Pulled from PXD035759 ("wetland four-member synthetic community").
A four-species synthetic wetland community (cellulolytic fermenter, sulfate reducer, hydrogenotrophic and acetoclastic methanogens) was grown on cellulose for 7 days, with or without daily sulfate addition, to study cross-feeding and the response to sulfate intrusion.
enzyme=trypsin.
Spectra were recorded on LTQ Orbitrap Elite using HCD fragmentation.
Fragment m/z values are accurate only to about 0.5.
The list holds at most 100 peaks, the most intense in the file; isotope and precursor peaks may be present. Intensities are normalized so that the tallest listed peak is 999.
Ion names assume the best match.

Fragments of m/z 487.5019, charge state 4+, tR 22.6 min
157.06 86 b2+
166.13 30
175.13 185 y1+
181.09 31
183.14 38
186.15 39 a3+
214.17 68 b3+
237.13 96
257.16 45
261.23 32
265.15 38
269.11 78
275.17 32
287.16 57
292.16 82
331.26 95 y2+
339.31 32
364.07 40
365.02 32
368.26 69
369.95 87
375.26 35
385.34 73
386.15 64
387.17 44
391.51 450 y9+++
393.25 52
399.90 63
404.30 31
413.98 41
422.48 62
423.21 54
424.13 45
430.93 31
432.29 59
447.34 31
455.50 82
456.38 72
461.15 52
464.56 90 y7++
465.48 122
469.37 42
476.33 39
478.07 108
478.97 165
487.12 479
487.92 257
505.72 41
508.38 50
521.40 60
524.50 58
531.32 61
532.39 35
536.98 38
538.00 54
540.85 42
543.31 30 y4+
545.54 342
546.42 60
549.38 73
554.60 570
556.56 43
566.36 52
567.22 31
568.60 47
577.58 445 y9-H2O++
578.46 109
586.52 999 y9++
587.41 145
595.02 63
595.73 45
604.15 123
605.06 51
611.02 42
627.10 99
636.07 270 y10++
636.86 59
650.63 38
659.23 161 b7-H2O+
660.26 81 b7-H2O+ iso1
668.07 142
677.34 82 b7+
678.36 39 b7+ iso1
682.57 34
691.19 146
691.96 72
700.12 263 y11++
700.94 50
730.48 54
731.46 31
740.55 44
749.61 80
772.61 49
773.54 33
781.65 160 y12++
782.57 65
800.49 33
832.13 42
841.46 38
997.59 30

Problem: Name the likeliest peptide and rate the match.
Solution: VGGATYQVPM[+15.9949]EVRPDRR
Confidence: 0.99
Other candidates: none close

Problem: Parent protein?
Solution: Small ribosomal subunit protein uS7 (rpsG, B8I5N6, Ruminiclostridium cellulolyticum), residues 80 to 96.

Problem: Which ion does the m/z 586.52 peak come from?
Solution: mz=586.52; ion=y9++; description=the last 9 residues (PMEVRPDRR), charge 2+